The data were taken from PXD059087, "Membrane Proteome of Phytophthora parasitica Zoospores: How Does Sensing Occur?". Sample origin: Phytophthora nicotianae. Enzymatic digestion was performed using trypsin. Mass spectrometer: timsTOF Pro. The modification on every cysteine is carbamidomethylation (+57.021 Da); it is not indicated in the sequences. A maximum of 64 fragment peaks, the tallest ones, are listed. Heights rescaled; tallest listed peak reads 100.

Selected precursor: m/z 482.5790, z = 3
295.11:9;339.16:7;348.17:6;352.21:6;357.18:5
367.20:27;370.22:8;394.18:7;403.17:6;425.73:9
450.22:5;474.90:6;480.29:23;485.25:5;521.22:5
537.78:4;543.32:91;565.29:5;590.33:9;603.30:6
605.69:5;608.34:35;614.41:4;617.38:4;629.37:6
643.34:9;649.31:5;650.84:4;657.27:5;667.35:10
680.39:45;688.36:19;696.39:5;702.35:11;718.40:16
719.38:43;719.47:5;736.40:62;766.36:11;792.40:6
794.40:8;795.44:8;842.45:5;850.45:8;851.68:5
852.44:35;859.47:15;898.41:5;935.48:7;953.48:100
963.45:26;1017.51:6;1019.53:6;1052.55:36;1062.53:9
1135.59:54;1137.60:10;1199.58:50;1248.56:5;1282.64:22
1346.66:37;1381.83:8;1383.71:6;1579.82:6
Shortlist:
  VFM[Oxidation]VTGDHPLTGR 0.99
Formula: C63H100N18O19S
Monoisotopic mass: 1444.7133 Da
Residues the ladder does not order: G6-D7, P9-R13
Annotated peaks:
295.11 int FM[Oxidation]
394.18 b3
543.32 y5
680.39 y6
766.36 b7
852.44 y8
935.48 y9-H2O
953.48 y9
1052.55 y10
1135.59 y11-CH4SO
1199.58 y11
1346.66 y12